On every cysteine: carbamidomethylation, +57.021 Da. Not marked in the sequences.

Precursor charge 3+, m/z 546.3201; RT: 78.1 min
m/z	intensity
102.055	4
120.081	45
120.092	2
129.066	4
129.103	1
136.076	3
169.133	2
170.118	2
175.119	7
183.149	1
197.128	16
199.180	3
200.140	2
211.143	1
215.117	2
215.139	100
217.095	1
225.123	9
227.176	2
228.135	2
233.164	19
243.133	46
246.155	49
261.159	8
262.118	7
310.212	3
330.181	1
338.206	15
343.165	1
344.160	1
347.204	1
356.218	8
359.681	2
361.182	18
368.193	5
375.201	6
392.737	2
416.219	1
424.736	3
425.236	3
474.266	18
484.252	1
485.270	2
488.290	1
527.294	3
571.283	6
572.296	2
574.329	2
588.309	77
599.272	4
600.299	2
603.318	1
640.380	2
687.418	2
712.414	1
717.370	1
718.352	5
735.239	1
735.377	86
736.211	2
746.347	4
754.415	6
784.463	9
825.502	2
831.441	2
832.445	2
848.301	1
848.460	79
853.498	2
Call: RAAIDLNVPLITNAR, 0.90
PTMs: none
Theoretical neutral mass: 1635.9420 Da
Precursor mass error: -2.2 ppm
Neutral mass: 1635.938 Da
Peak labels:
mz,ion
175.119,y1
246.155,y2
392.737,y7^2+
527.294,b5
574.329,y5
640.380,b6
687.418,y6
754.415,b7
784.463,y7
853.498,b8
Likely also present: EILFNIDAR, charge 2, m/z 545.80; its peaks: b2 243.133, b3 356.218, y3 361.182, y4 474.266, y5 588.309, y6 735.377, y7 848.460

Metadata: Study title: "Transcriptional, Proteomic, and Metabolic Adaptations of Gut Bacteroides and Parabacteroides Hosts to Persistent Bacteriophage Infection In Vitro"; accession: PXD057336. The protein sample was treated with trypsin for digestion. Spectra were acquired by HCD fragmentation; the instrument was Orbitrap Exploris 480.